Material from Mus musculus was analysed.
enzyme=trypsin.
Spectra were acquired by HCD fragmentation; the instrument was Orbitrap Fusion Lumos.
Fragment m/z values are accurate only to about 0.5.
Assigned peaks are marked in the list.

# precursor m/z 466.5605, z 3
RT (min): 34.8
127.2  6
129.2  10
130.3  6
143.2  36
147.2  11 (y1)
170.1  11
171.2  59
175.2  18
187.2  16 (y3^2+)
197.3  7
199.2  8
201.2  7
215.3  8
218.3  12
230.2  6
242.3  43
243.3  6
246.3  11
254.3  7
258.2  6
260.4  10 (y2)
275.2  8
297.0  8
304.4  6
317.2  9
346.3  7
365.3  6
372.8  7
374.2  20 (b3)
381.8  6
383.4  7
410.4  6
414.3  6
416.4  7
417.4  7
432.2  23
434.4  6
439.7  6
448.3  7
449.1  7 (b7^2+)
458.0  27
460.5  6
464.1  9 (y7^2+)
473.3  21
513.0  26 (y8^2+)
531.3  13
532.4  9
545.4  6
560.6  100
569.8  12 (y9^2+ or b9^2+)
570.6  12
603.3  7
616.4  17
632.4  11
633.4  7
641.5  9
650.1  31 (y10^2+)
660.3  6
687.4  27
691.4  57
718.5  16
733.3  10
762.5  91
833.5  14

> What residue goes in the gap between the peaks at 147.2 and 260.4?
The match is leucine or isoleucine (L/I): gap 113.2, residue mass 113.1.

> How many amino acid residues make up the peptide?
Number of residues: 11.

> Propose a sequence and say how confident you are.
{"VC[Carbamidomethyl]NPC[Carbamidomethyl]HEQLIK": "99%"}

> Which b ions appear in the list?
b3 and b7.

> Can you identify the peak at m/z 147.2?
m/z 147.2 is labelled y1, which refers to the last residue (K), charge 1+.

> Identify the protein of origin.
Isoform 2 of Protein RUFY3 (Rufy3, Q9D394-2), residues 652 to 662 (not unique: other genes encoding it, 1).